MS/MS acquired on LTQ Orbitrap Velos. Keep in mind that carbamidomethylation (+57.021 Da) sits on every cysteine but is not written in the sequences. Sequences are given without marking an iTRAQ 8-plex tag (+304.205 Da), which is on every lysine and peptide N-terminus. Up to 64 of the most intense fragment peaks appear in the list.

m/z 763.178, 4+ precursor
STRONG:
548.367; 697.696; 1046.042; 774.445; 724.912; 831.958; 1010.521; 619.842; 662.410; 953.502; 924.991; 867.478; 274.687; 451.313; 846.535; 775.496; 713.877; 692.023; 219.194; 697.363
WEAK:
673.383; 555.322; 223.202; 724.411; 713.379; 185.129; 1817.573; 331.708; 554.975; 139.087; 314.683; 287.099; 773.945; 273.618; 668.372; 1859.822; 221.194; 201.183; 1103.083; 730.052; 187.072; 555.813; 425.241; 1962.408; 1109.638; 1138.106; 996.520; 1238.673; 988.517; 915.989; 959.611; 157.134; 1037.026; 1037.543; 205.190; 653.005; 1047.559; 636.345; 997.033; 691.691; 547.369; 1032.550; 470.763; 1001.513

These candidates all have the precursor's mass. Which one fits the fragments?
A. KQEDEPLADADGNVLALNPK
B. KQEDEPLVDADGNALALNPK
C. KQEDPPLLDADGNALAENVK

Candidate B: KQEDEPLVDADGNALALNPK. b and y ions matched: 17 for A, 22 for B and 6 for C.

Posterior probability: 0.99
Peak labels: 157.134 -> int. AL-CO | 185.129 -> int. AL | 187.072 -> int. DA | 274.687 -> y2^2 | 287.099 -> int. DGN | 331.708 -> y3^2 | 425.241 -> int. PLVD | 451.313 -> y1 | 548.367 -> y2 | 555.322 -> b4^2 | 619.842 -> b5^2 | 662.410 -> y3 | 668.372 -> b6^2 | 724.912 -> b7^2 | 774.445 -> b8^2 | 775.496 -> y4 | 831.958 -> b9^2 | 846.535 -> y5 | 867.478 -> b10^2 | 915.989 -> b11-H2O^2 | 924.991 -> b11^2 | 953.502 -> b12^2 | 959.611 -> y6 | 1001.513 -> b13-H2O^2 | 1010.521 -> b13^2 | 1037.026 -> b14-H2O^2 | 1037.543 -> b14-H2O^2 13C | 1046.042 -> b14^2 | 1109.638 -> b4 | 1138.106 -> b16^2 | 1238.673 -> b5